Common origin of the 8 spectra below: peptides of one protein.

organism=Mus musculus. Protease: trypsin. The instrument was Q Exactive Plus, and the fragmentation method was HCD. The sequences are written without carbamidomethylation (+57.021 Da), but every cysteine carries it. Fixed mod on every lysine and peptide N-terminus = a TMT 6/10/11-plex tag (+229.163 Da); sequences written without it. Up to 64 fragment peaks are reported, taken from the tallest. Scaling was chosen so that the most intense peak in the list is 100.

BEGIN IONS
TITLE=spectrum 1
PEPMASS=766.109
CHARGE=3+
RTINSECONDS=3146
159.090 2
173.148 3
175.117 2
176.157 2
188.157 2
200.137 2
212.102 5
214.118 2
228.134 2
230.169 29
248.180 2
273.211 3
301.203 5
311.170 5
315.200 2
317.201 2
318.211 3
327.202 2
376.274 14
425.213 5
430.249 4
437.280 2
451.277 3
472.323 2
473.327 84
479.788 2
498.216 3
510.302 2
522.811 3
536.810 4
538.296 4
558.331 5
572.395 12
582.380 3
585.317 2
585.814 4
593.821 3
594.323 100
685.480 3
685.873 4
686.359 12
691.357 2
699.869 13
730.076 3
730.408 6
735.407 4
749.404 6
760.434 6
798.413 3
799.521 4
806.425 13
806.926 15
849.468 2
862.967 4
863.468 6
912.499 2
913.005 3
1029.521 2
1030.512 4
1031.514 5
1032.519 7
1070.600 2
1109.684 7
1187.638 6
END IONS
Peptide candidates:
1) AENKGNDPNVNIVPK, probability 0.99
Fragment assignments:
ion	m/z
y1 +K	376.274
y2 +P	473.327
y3 +V	572.395
y4 +I	685.480
y5 +N	799.521
y8 +PNV	1109.684
b1 +A	301.203
b2 +E	430.249
b4++ +NK	451.277
b5++ +G	479.788
b6++ +N	536.810
b7 +D	1187.638
b7++	594.323
b9++ +PN	699.869
b10++ +V	749.404
b11++ +N	806.425
b12++ +I	862.967
b13++ +V	912.499
b7-H2O++	585.317
b7-NH3++	585.814
b9-NH3++	691.357
a1	273.211
precursor-NH3+++	760.434
internal NI-CO	200.137
internal PN	212.102
internal NV	214.118
internal NI	228.134
internal PNV	311.170
internal VNI	327.202
internal PNVN	425.213
internal PNVNI	538.296
cleaved tag	230.169
b11++ 13C	806.926
b12++ 13C	863.468
b13++ 13C	913.005

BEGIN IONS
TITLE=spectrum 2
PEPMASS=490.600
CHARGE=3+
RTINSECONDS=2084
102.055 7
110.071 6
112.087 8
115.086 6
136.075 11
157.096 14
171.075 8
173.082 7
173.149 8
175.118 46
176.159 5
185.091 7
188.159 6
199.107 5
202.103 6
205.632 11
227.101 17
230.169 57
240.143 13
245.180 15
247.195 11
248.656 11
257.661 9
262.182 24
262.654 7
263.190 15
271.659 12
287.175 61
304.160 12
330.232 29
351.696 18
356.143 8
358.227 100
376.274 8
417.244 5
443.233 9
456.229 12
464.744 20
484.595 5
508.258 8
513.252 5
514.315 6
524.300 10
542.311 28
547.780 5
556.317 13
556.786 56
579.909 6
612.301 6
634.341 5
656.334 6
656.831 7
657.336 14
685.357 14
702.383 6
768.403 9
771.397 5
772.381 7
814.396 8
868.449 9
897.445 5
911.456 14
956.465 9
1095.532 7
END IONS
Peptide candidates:
1) QPSPEELRER, probability 0.99
Fragment assignments:
ion	m/z
y1 +R	175.118
y2 +E	304.160
y4++ +LR	287.175
y5 +E	702.383
y5++	351.696
y7++ +PE	464.744
y8++ +S	508.258
y9++ +P	556.786
b1 +Q	358.227
b3 +PS	542.311
b5 +PE	768.403
b6 +E	897.445
y3-NH3	443.233
y4-NH3	556.317
y5-NH3	685.357
y6-NH3	814.396
y7-NH3	911.456
y7-NH3++	456.229
y9-NH3	1095.532
y9-H2O++	547.780
b3-H2O	524.300
a1	330.232
a3	514.315
precursor-H2O+++	484.595
internal PS-CO	157.096
internal PS	185.091
internal PE-CO	199.107
internal PE	227.101
internal PEE	356.143
E immonium	102.055
R-NH3 immonium	112.087
cleaved tag	230.169

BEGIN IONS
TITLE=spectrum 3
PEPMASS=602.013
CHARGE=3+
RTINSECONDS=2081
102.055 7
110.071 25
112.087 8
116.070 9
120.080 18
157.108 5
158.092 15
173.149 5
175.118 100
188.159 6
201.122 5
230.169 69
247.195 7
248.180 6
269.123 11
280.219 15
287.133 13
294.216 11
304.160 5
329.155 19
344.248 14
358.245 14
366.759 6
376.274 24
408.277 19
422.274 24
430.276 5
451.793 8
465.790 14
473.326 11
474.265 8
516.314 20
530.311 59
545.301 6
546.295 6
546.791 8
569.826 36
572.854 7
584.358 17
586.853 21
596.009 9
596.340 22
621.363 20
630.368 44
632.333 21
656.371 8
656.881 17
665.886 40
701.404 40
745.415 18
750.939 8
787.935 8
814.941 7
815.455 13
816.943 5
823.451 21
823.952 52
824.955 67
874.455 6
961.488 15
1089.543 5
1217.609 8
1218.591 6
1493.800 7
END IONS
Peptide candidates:
1) KQQSEISAAVER, probability 0.99
Fragment assignments:
ion	m/z
y1 +R	175.118
y2 +E	304.160
y4 +AV	474.265
y5 +A	545.301
y6 +S	632.333
y7 +I	745.415
y8 +E	874.455
y9 +S	961.488
y10 +Q	1089.543
y11 +Q	1217.609
b1++ +K	294.216
b2++ +Q	358.245
b3++ +Q	422.274
b4++ +S	465.790
b5++ +E	530.311
b6++ +I	586.853
b7++ +S	630.368
b8++ +A	665.886
b9++ +A	701.404
b10++ +V	750.939
b11++ +E	815.455
y1-H2O	157.108
y1-NH3	158.092
y2-NH3	287.133
b7-H2O++	621.363
b8-H2O++	656.881
precursor-H2O+++	596.009
precursor-NH3+++	596.340
internal IS	201.122
E immonium	102.055
R-NH3 immonium	112.087
cleaved tag	230.169

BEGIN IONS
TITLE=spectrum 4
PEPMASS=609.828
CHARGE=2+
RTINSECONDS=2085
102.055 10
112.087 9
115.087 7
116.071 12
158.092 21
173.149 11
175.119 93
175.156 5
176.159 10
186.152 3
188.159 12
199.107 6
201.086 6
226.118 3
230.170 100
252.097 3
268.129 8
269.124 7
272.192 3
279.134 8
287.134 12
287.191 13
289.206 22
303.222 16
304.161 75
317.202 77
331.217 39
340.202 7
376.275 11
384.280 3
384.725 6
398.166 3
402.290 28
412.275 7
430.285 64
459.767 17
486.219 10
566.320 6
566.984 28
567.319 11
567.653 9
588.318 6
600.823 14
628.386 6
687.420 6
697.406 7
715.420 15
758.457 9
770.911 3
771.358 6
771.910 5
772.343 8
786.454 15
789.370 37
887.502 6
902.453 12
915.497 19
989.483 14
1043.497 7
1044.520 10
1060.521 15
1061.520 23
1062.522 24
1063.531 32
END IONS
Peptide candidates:
1) SLPTSAEER, probability 0.99
Fragment assignments:
ion	m/z
y1 +R	175.119
y2 +E	304.161
y7	789.370
y8 +L	902.453
b1 +S	317.202
b2 +L	430.285
b4 +PT	628.386
b5 +S	715.420
b6 +A	786.454
b7 +E	915.497
y1-NH3	158.092
y2-NH3	287.134
y7-H2O	771.358
y7-NH3	772.343
b2-H2O	412.275
b5-H2O	697.406
a1	289.206
a2	402.290
a5	687.420
a6	758.457
a7	887.502
precursor-H2O++	600.823
internal PT	199.107
internal AE	201.086
internal PTSAE	486.219
E immonium	102.055
R-NH3 immonium	112.087
cleaved tag	230.170

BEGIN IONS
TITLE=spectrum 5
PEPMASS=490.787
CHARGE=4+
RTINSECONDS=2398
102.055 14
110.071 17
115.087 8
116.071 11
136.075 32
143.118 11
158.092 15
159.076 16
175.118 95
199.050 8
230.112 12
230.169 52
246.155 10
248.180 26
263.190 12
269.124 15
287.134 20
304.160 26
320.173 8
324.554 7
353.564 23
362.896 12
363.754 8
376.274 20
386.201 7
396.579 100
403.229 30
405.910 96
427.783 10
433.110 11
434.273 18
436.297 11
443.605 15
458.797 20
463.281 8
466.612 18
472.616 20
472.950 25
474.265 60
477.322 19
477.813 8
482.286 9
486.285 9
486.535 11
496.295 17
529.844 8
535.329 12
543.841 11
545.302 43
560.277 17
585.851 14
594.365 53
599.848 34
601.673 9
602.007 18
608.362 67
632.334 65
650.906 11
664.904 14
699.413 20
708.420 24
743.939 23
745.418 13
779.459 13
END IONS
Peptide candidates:
1) RKQQSEISAAVER, probability 0.99
Fragment assignments:
ion	m/z
y1 +R	175.118
y2 +E	304.160
y3 +V	403.229
y4 +A	474.265
y5 +A	545.302
y6 +S	632.334
y7 +I	745.418
b3++ +RKQ	436.297
b5++ +QS	543.841
b5+++	362.896
b6++ +E	608.362
b6+++	405.910
b7++ +I	664.904
b7+++	443.605
b8++ +S	708.420
b8+++	472.616
b9++ +A	743.939
b9+++	496.295
b10++ +A	779.459
y1-NH3	158.092
y2-NH3	287.134
y3-NH3	386.201
b2-NH3++	363.754
b3-NH3++	427.783
b5-NH3++	535.329
b6-NH3++	599.848
b8-H2O++	699.413
precursor-H2O++++	486.285
precursor-NH3++++	486.535
internal SA	159.076
internal SAA	230.112
E immonium	102.055
cleaved tag	230.169
b8+++ 13C	472.950

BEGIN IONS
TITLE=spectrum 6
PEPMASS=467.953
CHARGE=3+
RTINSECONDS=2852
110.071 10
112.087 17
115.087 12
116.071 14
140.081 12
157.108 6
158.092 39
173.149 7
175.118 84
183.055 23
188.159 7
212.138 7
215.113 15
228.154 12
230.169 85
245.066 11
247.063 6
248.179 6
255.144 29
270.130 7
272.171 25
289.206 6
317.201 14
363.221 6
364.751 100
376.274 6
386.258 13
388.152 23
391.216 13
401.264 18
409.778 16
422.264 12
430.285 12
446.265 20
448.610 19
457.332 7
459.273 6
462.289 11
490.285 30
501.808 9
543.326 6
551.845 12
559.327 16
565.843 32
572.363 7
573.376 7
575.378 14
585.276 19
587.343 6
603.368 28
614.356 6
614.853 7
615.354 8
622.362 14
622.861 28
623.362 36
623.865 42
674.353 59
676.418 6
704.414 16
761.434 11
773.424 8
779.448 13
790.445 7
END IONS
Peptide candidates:
1) SLEDVKPR, probability 0.99
Fragment assignments:
ion	m/z
y1 +R	175.118
y2 +P	272.171
y4++ +VK	364.751
y5++ +D	422.264
y7++ +LE	543.326
b1 +S	317.201
b2 +L	430.285
b3 +E	559.327
b4 +D	674.353
b5 +V	773.424
b6++ +K	565.843
y1-H2O	157.108
y1-NH3	158.092
y2-NH3	255.144
a1	289.206
internal DVK	572.363
R-NH3 immonium	112.087
cleaved tag	230.169

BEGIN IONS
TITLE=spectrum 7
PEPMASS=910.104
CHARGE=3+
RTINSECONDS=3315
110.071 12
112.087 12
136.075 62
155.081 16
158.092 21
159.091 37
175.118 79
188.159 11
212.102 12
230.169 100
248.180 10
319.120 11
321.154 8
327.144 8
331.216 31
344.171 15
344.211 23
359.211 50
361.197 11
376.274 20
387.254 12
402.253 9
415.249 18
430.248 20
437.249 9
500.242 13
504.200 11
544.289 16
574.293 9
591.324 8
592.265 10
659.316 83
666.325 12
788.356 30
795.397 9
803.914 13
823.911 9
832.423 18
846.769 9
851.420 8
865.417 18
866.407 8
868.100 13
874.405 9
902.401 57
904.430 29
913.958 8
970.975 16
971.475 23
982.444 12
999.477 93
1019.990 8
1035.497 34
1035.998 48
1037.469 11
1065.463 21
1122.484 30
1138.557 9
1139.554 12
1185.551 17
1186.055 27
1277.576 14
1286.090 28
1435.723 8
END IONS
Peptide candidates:
1) EANDENYGPGPSLRPPNVACWR, probability 0.99
Fragment assignments:
ion	m/z
y1 +R	175.118
y2 +W	361.197
y4 +AC	592.265
y8	999.477
y8++	500.242
y14++	803.914
y15++ +G	832.423
y17++ +NY	970.975
y18++ +E	1035.497
y21++ +AND	1185.551
b1 +E	359.211
b2 +A	430.248
b3 +N	544.289
b4 +D	659.316
b5 +E	788.356
b6 +N	902.401
b7 +Y	1065.463
b8 +G	1122.484
b14++	865.417
y1-NH3	158.092
y2-NH3	344.171
y3-NH3	504.200
y8-NH3	982.444
y9-NH3	1138.557
y12-NH3	1435.723
y14-NH3++	795.397
y15-NH3++	823.911
a1	331.216
a2	402.253
a6	874.405
a7	1037.469
precursor-NH3+++	904.430
internal GP	155.081
internal PN	212.102
R-NH3 immonium	112.087
Y immonium	136.075
W immonium	159.091
cleaved tag	230.169
y17++ 13C	971.475
y18++ 13C	1035.998
y9-NH3 13C	1139.554
y21++ 13C	1186.055

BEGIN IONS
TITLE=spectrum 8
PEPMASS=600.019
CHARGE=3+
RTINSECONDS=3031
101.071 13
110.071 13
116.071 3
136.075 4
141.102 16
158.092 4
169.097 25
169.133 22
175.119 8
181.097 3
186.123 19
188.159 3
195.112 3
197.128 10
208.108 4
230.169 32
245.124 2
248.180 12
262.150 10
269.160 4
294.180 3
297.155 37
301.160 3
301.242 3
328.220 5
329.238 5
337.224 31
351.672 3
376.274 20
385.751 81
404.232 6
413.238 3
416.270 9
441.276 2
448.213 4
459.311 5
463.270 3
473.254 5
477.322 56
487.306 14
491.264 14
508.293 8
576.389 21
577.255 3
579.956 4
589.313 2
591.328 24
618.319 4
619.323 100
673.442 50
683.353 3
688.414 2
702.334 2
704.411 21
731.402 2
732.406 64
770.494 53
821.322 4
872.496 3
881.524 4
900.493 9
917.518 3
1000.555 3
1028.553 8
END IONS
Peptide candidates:
1) SSSQIPAQPPVTK, probability 0.99
Fragment assignments:
ion	m/z
y1 +K	376.274
y2 +T	477.322
y3 +V	576.389
y4 +P	673.442
y4++	337.224
y5 +P	770.494
y5++	385.751
b2 +SS	404.232
b3 +S	491.264
b4 +Q	619.323
b5 +I	732.406
b7 +PA	900.493
b8 +Q	1028.553
y2-H2O	459.311
y4-H2O++	328.220
y6-NH3	881.524
b3-H2O	473.254
a3	463.270
a4	591.328
a5	704.411
a7	872.496
a8	1000.555
internal PA-CO	141.102
internal PA	169.097
internal PV-CO	169.133
internal PP	195.112
internal PV	197.128
internal PPV	294.180
internal PAQ	297.155
Q immonium	101.071
cleaved tag	230.169

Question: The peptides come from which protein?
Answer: Protein PRRC2C (Prrc2c, Q3TLH4).